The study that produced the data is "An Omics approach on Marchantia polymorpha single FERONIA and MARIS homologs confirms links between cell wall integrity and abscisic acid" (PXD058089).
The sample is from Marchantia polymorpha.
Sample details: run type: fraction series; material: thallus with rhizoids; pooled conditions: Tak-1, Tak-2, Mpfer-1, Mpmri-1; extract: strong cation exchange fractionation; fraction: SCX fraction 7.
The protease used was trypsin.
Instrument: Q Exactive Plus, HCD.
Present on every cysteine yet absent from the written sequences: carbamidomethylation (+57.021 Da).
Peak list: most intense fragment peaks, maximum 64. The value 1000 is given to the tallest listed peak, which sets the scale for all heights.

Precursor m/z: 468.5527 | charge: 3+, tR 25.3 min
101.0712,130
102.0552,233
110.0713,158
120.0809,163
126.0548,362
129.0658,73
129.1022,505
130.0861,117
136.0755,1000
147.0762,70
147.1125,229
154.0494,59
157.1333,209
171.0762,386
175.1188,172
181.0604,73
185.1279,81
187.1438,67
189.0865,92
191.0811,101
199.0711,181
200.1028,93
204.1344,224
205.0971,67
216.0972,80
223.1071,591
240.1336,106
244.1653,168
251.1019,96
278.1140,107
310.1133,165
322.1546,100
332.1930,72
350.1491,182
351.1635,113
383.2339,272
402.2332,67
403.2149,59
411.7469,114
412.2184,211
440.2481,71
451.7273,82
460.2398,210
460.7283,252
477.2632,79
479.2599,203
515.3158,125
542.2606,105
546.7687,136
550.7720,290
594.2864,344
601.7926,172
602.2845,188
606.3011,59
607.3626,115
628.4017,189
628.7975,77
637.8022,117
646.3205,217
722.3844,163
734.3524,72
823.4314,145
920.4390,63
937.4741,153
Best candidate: ESSYNTDKFQGK (0.99)
Modified residues: none
Elemental formula: C60H90N16O23
Monoisotopic mass: 1402.6365 Da
Mass error: -0.1 ppm
Cleavages seen: 11 of 11
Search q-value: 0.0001
Measured neutral mass: 1402.636 Da
Order not shown by the fragments: none
Peak labels:
| m/z | ion |
|---|---|
| 136.0755 | immonium Y |
| 223.1071 | internal SY-CO |
| 129.1022 | y1-H2O |
| 594.2864 | y10 2+ |
| 550.7720 | y9 2+ |
| 460.7283 | y8-NH3 2+ |
| 102.0552 | a1 |
| 147.1125 | y1 |
| 204.1344 | y2 |
| 412.2184 | y7 2+ |
| 460.2398 | y8-H2O 2+ |
| 479.2599 | y4 |
| 199.0711 | b2-H2O |
| 120.0809 | immonium F |
| 722.3844 | y6 |
| 937.4741 | y8 |
| 823.4314 | y7 |
| 101.0712 | immonium Q |
| 130.0861 | y1-NH3 |
| 637.8022 | y11 2+ |
| 607.3626 | y5 |
| 278.1140 | internal YN |
| 240.1336 | y4 2+ |
| 542.2606 | y9-NH3 2+ |
| 251.1019 | internal SY |
| 189.0865 | a2 |
| 216.0972 | internal NT |
| 628.7975 | y11-H2O 2+ |
| 332.1930 | y3 |
| 920.4390 | y8-NH3 |
| 403.2149 | y7-H2O 2+ |